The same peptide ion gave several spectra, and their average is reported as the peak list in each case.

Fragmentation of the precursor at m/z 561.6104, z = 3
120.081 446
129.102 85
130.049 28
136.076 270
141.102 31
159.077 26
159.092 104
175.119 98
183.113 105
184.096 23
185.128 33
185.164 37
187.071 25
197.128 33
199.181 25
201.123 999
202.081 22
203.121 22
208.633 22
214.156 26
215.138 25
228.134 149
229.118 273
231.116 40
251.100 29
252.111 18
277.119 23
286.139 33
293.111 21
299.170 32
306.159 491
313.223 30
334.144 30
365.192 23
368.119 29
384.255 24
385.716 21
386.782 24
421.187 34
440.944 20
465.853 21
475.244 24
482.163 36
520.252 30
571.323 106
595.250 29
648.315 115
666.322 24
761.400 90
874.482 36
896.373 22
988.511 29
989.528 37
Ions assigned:
mz,ion
175.12,y1
306.16,y2
421.19,y3
520.25,y4
648.32,y5
761.40,y6
874.48,y7
988.51,y8
229.12,b2
201.12,a2
228.13,internal NI
252.11,internal HN
365.19,internal HNI
368.12,internal N[Deamidated]DH
482.16,internal N[Deamidated]DHN
Suggested sequence: DLVN[Deamidated]DHNIIQVDMR [tentative, 55%]; or DLVNDHN[Deamidated]IIQVDMR [tentative, 45%]
Positional isomers that this scan does not fully resolve.
Protein: Esterase YbfF (ybfF, P75736)
Location: 38-51

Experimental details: Material from Escherichia coli was analysed. Ions fragmented via HCD.